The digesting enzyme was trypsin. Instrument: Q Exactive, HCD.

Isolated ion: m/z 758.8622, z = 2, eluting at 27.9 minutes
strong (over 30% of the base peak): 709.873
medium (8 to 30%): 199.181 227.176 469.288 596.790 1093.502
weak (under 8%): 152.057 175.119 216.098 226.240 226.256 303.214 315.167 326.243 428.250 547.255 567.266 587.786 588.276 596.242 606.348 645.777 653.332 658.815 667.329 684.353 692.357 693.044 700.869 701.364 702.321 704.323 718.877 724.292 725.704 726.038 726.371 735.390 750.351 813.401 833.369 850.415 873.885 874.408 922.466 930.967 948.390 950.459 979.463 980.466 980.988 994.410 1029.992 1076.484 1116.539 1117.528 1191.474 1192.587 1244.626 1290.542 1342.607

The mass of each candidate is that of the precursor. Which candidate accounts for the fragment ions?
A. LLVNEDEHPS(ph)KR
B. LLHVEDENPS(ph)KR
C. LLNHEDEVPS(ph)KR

The answer is LLVNEDEHPS(ph)KR, option A. Looking at matched b and y ions, we get 17 for A, 9 for B and 9 for C.

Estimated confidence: confident
Peak labels: 175.119 (y1), 303.214 (y2), 567.266 (y4), 704.323 (y5), 833.369 (y6), 948.390 (y7), 1191.474 (y9), 596.242 (y9²⁺), 1290.542 (y10), 645.777 (y10²⁺), 702.321 (y11²⁺), 227.176 (b2), 326.243 (b3), 684.353 (b6), 813.401 (b7), 950.459 (b8), 1342.607 (b11), 469.288 (y4-H3PO4), 606.348 (y5-H3PO4), 735.390 (y6-H3PO4), 850.415 (y7-H3PO4), 979.463 (y8-H3PO4), 1093.502 (y9-H3PO4), 547.255 (y9-H3PO4²⁺), 596.790 (y10-H3PO4²⁺), 653.332 (y11-H3PO4²⁺), 667.329 (b6-NH3), 1116.539 (b10-H3PO4), 1244.626 (b11-H3PO4), 199.181 (a2), 922.466 (a8), 709.873 (precursor-H3PO4²⁺), 750.351 (precursor-NH3²⁺), 980.466 (y8-H3PO4 isotope)